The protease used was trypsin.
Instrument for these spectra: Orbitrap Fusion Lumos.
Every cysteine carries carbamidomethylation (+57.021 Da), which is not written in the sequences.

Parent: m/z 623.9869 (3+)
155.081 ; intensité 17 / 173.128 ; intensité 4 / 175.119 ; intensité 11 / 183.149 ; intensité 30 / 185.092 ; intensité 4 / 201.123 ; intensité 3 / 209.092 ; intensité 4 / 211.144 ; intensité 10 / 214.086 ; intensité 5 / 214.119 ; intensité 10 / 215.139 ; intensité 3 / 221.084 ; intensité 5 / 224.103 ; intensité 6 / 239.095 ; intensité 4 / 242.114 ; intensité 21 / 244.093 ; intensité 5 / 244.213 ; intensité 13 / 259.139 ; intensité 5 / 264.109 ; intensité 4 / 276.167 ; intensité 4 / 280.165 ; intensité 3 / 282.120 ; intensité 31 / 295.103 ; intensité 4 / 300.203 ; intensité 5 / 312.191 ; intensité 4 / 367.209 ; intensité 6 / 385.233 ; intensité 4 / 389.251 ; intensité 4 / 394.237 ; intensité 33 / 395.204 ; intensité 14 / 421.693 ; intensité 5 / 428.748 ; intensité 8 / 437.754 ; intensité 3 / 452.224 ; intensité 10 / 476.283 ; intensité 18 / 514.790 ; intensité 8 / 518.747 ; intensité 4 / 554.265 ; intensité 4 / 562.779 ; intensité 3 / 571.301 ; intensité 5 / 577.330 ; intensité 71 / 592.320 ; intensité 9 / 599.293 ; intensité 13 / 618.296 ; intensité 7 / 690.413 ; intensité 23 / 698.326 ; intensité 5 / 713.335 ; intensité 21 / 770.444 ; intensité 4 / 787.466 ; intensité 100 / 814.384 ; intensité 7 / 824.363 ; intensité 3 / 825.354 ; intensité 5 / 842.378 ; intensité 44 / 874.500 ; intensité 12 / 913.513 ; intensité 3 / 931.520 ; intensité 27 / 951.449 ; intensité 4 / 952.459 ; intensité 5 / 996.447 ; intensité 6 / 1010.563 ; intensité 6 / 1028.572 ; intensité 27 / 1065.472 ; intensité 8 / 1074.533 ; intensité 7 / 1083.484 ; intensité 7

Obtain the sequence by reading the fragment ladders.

The precursor ion (m/z 623.9869, charge 3+) has a neutral mass of 1868.939 Da.

y series, read from the C-terminus, beginning at water plus a proton (19.018):
y1 175.119: +156.101 = R
y2 276.167: +101.048 = T
y3 389.251: +113.084 = L/I
y4 476.283: +87.032 = S
y5 577.330: +101.047 = T
y6 690.413: +113.083 = L/I
y7 787.466: +97.053 = P
y8 874.500: +87.034 = S
y9 931.520: +57.020 = G
y10 1028.572: +97.052 = P
Delta (MH+ - last y): 841.37 = a gap, not read here

For the b series, read from the N-terminus and start from a proton (1.007):
b(n) 282.120: +281.113 = a gap, not read here
b(n) 395.204: +113.084 = L/I
b(n) 452.224: +57.020 = G
b(n) 599.293: +147.069 = F
b(n) 713.335: +114.042 = N
b(n) 842.378: +129.043 = E
b(n) 996.447: +154.069 = a gap (could be G + P, in either order)
b(n) 1083.484: +87.037 = S

Reading, N- to C-terminus: <gap 281.113>LGFNEPGSPLTSLTR (unresolved stretches are given as masses). L = Leu or Ile.

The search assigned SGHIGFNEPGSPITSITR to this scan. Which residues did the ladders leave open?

SGH accounts for the 281.113 gap (calc. 281.112).
Peptide mass: 1868.938 Da (calculated).

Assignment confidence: 99%
Identified fragments: 155.08 int. PG, 173.13 int. SI-CO, 175.12 y1, 183.15 int. PI-CO, 185.09 int. SP, 201.12 int. SI, 211.14 int. PI, 215.14 int. IT, 224.10 int. PGS-H2O, 242.11 int. PGS, 244.09 int. NE, 259.14 y2-NH3, 264.11 b3-H2O, 276.17 y2, 280.17 y5-H2O(2+), 282.12 b3, 312.19 int. PIT, 367.21 a4, 385.23 y7-H2O(2+), 389.25 y3, 394.24 y7(2+), 395.20 b4, 421.69 b8(2+), 428.75 y8-H2O(2+), 437.75 y8(2+), 452.22 b5, 476.28 y4, 514.79 y10(2+), 571.30 a6, 577.33 y5, 599.29 b6, 690.41 y6, 713.34 b7, 770.44 y7-NH3, 787.47 y7, 814.38 a8, 824.36 b8-H2O, 825.35 b8-NH3, 842.38 b8, 874.50 y8, 913.51 y9-H2O, 931.52 y9, 996.45 b10, 1010.56 y10-H2O, 1028.57 y10, 1065.47 b11-H2O, 1083.48 b11